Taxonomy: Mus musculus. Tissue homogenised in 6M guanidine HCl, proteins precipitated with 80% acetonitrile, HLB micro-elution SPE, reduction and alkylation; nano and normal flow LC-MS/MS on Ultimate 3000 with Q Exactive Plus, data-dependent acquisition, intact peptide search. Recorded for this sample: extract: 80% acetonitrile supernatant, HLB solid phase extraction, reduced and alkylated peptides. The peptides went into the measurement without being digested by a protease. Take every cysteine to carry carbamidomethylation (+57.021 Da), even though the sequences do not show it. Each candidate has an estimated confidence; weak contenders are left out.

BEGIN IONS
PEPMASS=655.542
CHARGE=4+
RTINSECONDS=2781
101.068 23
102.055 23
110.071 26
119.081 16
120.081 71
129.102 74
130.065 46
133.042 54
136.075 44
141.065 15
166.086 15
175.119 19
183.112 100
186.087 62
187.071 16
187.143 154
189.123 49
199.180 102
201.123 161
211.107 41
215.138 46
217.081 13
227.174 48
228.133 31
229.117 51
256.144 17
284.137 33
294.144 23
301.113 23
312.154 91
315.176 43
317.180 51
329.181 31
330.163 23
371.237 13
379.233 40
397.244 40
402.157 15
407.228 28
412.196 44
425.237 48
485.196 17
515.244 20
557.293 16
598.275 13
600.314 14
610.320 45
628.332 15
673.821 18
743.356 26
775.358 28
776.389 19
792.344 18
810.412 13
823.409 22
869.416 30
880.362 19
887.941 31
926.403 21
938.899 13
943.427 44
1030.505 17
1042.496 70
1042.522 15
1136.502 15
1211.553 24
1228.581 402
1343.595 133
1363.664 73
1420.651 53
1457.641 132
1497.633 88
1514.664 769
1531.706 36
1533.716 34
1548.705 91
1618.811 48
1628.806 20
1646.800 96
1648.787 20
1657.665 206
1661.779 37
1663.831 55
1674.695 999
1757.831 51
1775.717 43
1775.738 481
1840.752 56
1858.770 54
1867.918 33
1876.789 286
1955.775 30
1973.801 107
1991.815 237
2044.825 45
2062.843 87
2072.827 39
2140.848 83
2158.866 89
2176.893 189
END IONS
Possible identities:
#1 EVTINADTTCGNDWVCEHRWR, probability 0.99
Mods: only the fixed ones
Intensity explained: 72%
Bonds covered: 15 of 20
Observed mass: 2618.139 Da
Residues the ladder does not order: E1-V2, C16-W20
Matched peaks: 102.055 is a1+ | 110.071 is H immonium | 133.042 is C(cam) immonium | 175.119 is y1+ | 186.087 is internal-NA | 187.071 is internal-AD | 187.143 is internal-TI-CO | 201.123 is a2+ | 211.107 is b2-H2O+ | 215.138 is internal-TI | 217.081 is internal-DT | 228.133 is internal-IN | 229.117 is b2+ | 301.113 is internal-NAD | 312.154 is b3-H2O+ | 329.181 is internal-TIN | 330.163 is b3+ | 402.157 is internal-NADT | 425.237 is b4-H2O+ | 557.293 is b5+ | 610.320 is b6-H2O+ | 628.332 is b6+ | 743.356 is b7+ | 926.403 is y6-NH3+ | 938.899 is y14++ | 943.427 is y6+ | 1042.496 is y7+ | 1211.553 is y8-NH3+ | 1228.581 is y8+ | 1343.595 is y9+ | 1457.641 is y10+ | 1497.633 is y11-NH3+ | 1514.664 is y11+ | 1657.665 is y12-NH3+ | 1674.695 is y12+ | 1775.738 is y13+ | 1858.770 is y14-H2O+ | 1876.789 is y14+ | 1973.801 is y15-H2O+ | 1991.815 is y15+ | 2044.825 is y16-H2O+ | 2062.843 is y16+ | 2158.866 is y17-H2O+ | 2176.893 is y17+